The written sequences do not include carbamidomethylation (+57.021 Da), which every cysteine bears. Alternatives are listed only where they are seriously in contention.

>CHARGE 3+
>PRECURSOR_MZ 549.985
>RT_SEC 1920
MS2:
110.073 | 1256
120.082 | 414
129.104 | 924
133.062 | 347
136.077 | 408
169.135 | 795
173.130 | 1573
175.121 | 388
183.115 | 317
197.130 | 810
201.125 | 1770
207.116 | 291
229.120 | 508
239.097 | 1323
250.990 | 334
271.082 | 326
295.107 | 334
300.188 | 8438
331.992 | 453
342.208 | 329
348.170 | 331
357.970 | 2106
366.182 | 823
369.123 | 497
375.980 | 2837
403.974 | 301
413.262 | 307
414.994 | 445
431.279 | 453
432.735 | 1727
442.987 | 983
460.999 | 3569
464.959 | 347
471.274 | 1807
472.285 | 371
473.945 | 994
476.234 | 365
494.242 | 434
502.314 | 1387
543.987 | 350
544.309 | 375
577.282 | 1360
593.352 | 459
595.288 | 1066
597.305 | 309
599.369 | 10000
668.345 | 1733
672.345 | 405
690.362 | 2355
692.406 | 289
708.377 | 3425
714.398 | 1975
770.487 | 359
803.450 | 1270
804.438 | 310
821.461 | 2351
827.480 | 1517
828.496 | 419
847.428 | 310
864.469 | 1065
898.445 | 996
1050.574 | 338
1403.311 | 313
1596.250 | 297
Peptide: KVHQ[Deamidated]TLILDPAQRK (tentative); else KVHQTLILDPAQRK at M+1 (doubtful)
Either deamidation, or the instrument picked a heavier isotope.
Source protein: GON-4-like protein (GON4L, Q3T8J9)
Protein's organism: Homo sapiens
Fragment ions under the best match:
110.073: immonium H
129.104: y1-H2O
300.188: y5 2+
342.208: internal-ILD
366.182: internal-VHQ[Deamidated]
431.279: y3
502.314: y4
543.987: precursor-H2O 3+
599.369: y5
714.398: y6
827.480: y7

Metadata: Species: Homo sapiens. Fragmentation used: HCD.